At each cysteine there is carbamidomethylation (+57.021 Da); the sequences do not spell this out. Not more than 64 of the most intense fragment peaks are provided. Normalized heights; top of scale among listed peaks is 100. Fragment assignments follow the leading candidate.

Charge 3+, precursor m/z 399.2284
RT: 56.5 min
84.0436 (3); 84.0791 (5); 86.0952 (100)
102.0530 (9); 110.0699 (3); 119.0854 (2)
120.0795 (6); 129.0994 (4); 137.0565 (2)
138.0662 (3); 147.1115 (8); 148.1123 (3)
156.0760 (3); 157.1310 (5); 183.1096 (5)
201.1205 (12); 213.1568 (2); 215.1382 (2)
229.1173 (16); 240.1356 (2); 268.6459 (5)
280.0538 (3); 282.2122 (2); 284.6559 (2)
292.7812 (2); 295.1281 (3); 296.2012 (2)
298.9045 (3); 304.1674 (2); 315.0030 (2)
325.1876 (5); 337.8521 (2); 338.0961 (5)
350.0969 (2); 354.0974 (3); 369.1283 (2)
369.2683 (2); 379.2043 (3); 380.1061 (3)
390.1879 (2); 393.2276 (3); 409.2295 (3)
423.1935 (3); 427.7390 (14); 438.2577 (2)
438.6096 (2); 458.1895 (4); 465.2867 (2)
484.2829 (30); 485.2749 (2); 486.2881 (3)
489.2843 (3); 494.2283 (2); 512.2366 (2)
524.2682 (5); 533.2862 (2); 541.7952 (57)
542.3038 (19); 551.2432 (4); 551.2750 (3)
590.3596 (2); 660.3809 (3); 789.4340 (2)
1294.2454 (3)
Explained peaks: 84.04 immonium E-H2O, 86.10 immonium L/I, 110.07 immonium H, 147.11 y1, 201.12 a2, 229.12 b2, 268.65 b5 2+, 304.17 b6 2+, 393.23 precursor-H2O 3+, 427.74 y8 2+, 484.28 y9 2+, 533.29 y10-NH3 2+, 541.80 y10 2+, 660.38 y6, 789.43 b8-H2O
Proposed peptide: LDLGHALSLEK, near certain
Bonds covered: 6 of 10
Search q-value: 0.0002
Neutral mass: 1194.663 Da
Stretches of unproven order: G4-H5, L7-E10

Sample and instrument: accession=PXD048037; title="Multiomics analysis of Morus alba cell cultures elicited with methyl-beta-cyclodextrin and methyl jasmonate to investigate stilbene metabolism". The sample was obtained from Morus alba. Recorded for this sample: material: suspension culture cells; extract: total protein, phenol extraction, tryptic digest; time: 72 h. The protease used was trypsin. Instrument: 6550 iFunnel Q-TOF LC/MS, CID.